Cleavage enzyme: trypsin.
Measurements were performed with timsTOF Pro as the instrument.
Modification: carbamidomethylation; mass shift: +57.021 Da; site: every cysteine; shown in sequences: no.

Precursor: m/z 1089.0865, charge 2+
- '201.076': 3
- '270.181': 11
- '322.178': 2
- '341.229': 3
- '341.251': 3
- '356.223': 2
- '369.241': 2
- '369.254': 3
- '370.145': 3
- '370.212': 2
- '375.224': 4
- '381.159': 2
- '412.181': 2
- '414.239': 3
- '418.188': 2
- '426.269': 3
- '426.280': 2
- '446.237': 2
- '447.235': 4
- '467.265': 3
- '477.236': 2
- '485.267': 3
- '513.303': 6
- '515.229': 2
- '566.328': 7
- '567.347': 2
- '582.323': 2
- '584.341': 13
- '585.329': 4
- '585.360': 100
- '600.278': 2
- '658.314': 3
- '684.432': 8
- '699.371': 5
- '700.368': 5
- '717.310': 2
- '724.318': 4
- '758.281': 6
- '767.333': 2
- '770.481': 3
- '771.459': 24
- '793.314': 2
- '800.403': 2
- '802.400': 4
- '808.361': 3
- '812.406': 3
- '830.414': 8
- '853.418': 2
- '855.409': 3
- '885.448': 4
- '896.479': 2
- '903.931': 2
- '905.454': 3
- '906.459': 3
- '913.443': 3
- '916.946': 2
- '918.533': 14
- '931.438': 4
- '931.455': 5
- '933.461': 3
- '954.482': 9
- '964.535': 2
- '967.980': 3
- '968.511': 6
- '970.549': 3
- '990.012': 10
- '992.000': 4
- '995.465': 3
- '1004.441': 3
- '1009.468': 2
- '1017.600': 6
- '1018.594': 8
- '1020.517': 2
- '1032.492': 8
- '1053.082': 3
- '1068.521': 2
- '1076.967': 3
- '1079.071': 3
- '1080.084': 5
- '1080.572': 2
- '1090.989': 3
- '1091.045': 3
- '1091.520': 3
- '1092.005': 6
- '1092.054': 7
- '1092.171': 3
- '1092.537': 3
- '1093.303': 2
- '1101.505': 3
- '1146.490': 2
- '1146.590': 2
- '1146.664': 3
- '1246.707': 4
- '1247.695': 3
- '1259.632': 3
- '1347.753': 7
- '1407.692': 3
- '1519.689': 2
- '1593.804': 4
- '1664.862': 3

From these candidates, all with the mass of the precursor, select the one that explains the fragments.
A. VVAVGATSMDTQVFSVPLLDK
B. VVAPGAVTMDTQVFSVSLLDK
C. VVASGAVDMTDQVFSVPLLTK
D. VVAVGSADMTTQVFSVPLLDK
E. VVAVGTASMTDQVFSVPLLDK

Best fit: D

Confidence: 0.99
Ions assigned: 270.181 b3 | 369.254 b4 | 375.224 y3 | 426.269 b5 | 513.303 b6 | 566.328 b7-H2O | 567.347 y5-H2O | 584.341 b7 | 585.360 y5 | 684.432 y6 | 699.371 b8 | 771.459 y7 | 812.406 b9-H2O | 830.414 b9 | 913.443 b10-H2O | 918.533 y8 | 931.455 b10 | 954.482 y18^2 | 990.012 y19^2 | 1017.600 y9 | 1032.492 b11 | 1080.084 prec-H2O^2 | 1080.572 prec-NH3^2 | 1246.707 y11 | 1259.632 b13 | 1347.753 y12 | 1593.804 y14 | 1664.862 y15